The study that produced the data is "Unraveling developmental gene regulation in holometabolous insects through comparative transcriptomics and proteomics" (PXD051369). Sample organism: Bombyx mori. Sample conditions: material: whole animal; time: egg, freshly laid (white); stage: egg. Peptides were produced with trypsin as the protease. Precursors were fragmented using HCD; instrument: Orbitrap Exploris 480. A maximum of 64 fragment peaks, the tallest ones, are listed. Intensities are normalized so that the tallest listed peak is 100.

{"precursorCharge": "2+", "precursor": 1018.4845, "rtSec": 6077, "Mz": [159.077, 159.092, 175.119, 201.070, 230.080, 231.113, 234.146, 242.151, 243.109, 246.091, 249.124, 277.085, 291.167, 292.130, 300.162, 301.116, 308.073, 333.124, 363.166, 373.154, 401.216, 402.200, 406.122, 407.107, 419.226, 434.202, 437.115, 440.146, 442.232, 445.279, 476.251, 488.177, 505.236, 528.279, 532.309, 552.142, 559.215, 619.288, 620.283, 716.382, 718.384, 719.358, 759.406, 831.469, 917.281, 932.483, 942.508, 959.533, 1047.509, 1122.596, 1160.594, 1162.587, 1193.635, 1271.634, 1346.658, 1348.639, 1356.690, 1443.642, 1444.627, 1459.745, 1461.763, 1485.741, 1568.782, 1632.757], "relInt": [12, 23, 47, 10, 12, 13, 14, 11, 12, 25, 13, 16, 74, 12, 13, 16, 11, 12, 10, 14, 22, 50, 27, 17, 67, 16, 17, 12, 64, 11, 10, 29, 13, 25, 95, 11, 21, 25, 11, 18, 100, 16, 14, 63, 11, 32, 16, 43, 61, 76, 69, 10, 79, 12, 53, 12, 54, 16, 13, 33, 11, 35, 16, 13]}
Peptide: EFNDALE(cam)LDTIVNASGDR
Confidence: high
Alternatives: -
Modified residues: carbamidomethylation on E7
Chemical formula: C85H134N24O34
Monoisotopic mass: 2034.9494 Da
Cleavages seen: 8 of 17
Protein: 30K protein 7 (693043, H9B440)
Protein's organism: Bombyx mori
Precursor neutral mass: 2034.954 Da
Stretches of unproven order: E1-A5, T10-N13, S15-D17
Fragment ions: y1 175.119, a2 249.124, internal NDA 301.116, a3 363.166, b3-H2O 373.154, y4 434.202, b4-H2O 488.177, y5 505.236, b5-H2O 559.215, y9 932.483, y10 1047.509, y11 1160.594, y12 1346.658, y13 1459.745